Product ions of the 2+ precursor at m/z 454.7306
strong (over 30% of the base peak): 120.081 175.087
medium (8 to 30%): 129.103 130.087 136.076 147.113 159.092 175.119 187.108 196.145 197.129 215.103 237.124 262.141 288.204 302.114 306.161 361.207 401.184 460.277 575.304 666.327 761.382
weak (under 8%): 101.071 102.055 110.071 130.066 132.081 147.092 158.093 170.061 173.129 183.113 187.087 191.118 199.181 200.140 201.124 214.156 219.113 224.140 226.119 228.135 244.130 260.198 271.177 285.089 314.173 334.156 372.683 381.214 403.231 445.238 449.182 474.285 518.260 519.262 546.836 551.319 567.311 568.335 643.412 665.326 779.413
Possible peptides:
1. FWDVVDK: 99%
Modifications: none; Precursor error: +2.9 ppm; Intensity explained: 56%; Bond coverage: 6 of 6
Identified fragments: 120.081 [Imm-F], 129.103 [y1-H2O], 130.087 [y1-NH3], 147.113 [y1], 159.092 [Imm-W], 187.108 [internal-DV-CO], 215.103 [internal-DV], 244.130 [y2-H2O], 262.141 [y2], 302.114 [internal-WD], 306.161 [a2], 314.173 [internal-DVV], 334.156 [b2], 361.207 [y3], 372.683 [y6-NH3^2], 401.184 [internal-WDV], 449.182 [b3], 460.277 [y4], 575.304 [y5], 761.382 [y6]

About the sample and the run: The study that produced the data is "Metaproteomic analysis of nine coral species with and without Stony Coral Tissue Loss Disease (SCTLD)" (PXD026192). Metaproteomic survey of the coral holobiont in nine reef-building coral species sampled as apparently healthy colonies or colonies with Stony Coral Tissue Loss Disease (SCTLD), to find molecular traits of disease progression shared across species. The runs here cover six species. Sample conditions: organism: Pseudodiploria strigosa; material: coral nubbin (tissue with skeleton). Peptides were produced with trypsin as the protease. Spectrometer: Orbitrap Fusion Lumos.